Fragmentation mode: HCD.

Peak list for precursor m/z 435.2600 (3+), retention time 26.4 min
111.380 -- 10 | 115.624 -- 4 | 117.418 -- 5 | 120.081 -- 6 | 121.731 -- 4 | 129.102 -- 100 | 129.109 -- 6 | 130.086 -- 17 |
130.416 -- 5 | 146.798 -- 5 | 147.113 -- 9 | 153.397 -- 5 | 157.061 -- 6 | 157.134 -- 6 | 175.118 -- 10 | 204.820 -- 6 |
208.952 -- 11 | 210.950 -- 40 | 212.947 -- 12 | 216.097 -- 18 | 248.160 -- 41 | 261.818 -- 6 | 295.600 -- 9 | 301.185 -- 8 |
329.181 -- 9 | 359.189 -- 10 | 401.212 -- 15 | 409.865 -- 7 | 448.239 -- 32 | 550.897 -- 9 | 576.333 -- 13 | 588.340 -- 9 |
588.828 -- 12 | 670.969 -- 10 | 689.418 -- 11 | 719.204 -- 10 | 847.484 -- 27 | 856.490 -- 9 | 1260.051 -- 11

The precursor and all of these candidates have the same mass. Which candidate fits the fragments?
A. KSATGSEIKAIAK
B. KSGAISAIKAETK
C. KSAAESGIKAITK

Select B (KSGAISAIKAETK).

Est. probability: 0.90
Peaks accounted for: y1 = 147.113, y2 = 248.160, y4 = 448.239, y5 = 576.333, y6 = 689.418, y8 = 847.484, y12++ = 588.340, y1-H2O = 129.102, y1-NH3 = 130.086, y3-H2O = 359.189, internal SGA = 216.097, internal KAE = 329.181